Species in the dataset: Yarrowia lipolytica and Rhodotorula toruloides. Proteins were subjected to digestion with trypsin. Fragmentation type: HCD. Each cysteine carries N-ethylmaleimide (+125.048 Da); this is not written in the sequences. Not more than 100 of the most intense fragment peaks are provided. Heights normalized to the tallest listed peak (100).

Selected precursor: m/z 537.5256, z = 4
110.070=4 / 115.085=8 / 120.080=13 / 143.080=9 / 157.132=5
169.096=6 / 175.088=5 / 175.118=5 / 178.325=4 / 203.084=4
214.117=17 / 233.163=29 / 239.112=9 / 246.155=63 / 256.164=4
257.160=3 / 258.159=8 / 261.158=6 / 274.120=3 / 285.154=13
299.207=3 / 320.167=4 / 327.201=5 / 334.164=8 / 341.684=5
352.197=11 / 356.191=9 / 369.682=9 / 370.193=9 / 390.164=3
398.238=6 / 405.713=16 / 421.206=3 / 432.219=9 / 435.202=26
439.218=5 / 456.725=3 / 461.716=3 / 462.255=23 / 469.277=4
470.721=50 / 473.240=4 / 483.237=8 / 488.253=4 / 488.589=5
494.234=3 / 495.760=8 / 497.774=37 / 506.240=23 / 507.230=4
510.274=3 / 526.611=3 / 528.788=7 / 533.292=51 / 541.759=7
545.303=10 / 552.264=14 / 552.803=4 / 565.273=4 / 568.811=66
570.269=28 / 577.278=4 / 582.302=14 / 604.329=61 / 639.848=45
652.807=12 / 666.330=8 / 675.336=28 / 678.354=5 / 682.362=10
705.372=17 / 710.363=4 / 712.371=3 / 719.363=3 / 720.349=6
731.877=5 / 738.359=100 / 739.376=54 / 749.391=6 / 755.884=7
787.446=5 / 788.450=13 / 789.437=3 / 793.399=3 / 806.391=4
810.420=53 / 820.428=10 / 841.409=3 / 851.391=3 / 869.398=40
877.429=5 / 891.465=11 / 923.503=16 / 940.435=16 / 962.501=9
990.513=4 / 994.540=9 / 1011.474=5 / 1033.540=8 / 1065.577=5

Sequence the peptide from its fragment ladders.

From precursor m/z 537.5256 and charge 4+, the neutral mass comes to 2146.073 Da.

y-ion series, C-terminus onward, starting at 19.018 (water plus a proton):
y1 175.118: +156.100 = R
y2 246.155: +71.037 = A
y ion 432.219: +186.064 = a gap that fits W, or A + D, or E + G (order open)
y ion 545.303: +113.084 = L/I
y ion 682.362: +137.059 = H
y ion 739.376: +57.014 = G
y ion 810.420: +71.044 = A
y ion 923.503: +113.083 = L/I
y ion 994.540: +71.037 = A
y ion 1065.577: +71.037 = A
Last y ion to MH+: 1081.50 = an open gap

b ladder (N-terminus first), start = proton (1.007):
b2 239.112: +238.105 = a gap that fits H + T (order open)
b3 352.197: +113.085 = L/I
b4 483.237: +131.040 = M
b5 570.269: +87.032 = S
b7 738.359: +168.090 = a gap that fits A + P (order open)
b8 869.398: +131.039 = M
b9 940.435: +71.037 = A
b10 1011.474: +71.039 = A

Given the precursor mass, the b ion at 1011.474 and the y ion at 1065.577 break bonds that are 71.04 apart: A

These steps get as far as {238.105}LMS{168.090}MAAAAALAGHL{186.064}AR, leaving the gaps open. L = Leu or Ile.

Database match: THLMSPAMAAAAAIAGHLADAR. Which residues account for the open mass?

TH accounts for the 238.105 gap (calc. 238.107).
PA accounts for the 168.090 gap (calc. 168.090).
AD accounts for the 186.064 gap (calc. 186.064).
Total: 2146.078 Da calculated, 2146.073 Da from the precursor.

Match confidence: 99%
Peak labels: 175.118 y1 +R; 246.155 y2 +A; 432.219 y4 +AD; 545.303 y5 +L; 682.362 y6 +H; 341.684 y6++; 739.376 y7 +G; 370.193 y7++; 810.420 y8 +A; 405.713 y8++; 923.503 y9 +I; 462.255 y9++; 994.540 y10 +A; 497.774 y10++; 1065.577 y11 +A; 533.292 y11++; 568.811 y12++ +A; 604.329 y13++ +A; 639.848 y14++ +A; 705.372 y15++ +M; 526.611 y17+++ +PA; 239.112 b2 +TH; 352.197 b3 +L; 483.237 b4 +M; 570.269 b5 +S; 334.164 b6++ +P; 738.359 b7 +A; 369.682 b7++; 869.398 b8 +M; 435.202 b8++; 940.435 b9 +A; 470.721 b9++; 1011.474 b10 +A; 506.240 b10++; 541.759 b11++ +A; 577.278 b12++ +A; 793.399 y8-NH3; 731.877 y16-H2O++; 552.264 b5-H2O; 720.349 b7-H2O; 851.391 b8-H2O; 461.716 b9-H2O++; 710.363 a7; 841.409 a8; 115.085 internal AA-CO; 143.080 internal AA; 169.096 internal PA; 175.088 internal AM-CO; 203.084 internal AM; 214.117 internal AAA; 256.164 internal AAI; 274.120 internal AMA; 285.154 internal AAAA; 327.201 internal AAAI; 110.070 Imm-H